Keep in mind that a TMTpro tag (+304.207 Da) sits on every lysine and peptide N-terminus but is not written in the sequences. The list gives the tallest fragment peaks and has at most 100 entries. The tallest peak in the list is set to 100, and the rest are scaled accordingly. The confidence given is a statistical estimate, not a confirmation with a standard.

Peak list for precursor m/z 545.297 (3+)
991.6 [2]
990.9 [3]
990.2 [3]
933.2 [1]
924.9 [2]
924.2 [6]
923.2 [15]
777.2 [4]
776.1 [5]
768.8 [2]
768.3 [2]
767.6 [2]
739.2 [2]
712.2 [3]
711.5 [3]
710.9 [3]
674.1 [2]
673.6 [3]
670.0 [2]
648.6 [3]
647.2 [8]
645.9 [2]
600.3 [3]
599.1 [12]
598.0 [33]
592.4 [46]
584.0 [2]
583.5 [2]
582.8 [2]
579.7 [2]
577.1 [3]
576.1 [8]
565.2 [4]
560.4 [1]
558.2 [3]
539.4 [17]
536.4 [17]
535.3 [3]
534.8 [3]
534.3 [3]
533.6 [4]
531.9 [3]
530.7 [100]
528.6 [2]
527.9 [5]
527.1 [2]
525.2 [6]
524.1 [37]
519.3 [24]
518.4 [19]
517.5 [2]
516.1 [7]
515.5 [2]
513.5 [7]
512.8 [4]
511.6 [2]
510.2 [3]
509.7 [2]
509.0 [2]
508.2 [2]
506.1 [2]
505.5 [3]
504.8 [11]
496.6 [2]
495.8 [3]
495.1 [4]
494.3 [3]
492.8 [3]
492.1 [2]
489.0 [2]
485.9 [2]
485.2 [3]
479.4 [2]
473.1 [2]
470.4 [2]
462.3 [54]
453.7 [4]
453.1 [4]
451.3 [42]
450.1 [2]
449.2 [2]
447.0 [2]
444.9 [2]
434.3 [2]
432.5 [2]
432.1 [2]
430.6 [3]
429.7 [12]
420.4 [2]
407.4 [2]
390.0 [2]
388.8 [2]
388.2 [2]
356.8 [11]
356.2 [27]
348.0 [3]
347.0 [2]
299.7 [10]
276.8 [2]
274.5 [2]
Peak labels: 451.3 is y1, 598.0 is y2, 299.7 is y2++, 356.2 is y3++, 429.7 is y4++, 504.8 is b2, 576.1 is b3, 647.2 is b4, 776.1 is b5, 923.2 is b6, 462.3 is b6++, 518.4 is b7++, 592.4 is b8++, 539.4 is precursor-H2O+++, 577.1 is b3 isotope, 599.1 is y2 isotope, 924.2 is b6 isotope
Top candidate: EAAAEM[Oxidation]IM[Oxidation]K
Assignment confidence: very high, 99%
Calculated monoisotopic mass: 1632.8712 Da; Explained intensity: 45%; Cleavages seen: 7 of 8; Measured neutral mass: 1632.869 Da

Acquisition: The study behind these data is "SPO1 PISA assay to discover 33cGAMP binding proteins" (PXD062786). The sample is from Bacillus phage SPO1. Conditions of this sample: material: phage-infected cell lysate; extract: soluble protein after heat treatment (PISA); multiplexed conditions: buffer control, 3′3′-cGAMP 200 µM, 3′3′-cGG 200 µM; heat gradient 48–58 °C. The sample was digested using trypsin. Mass spectrometer: Orbitrap Eclipse. Fragmentation method: CID. Fragment tolerance: 0.5 m/z.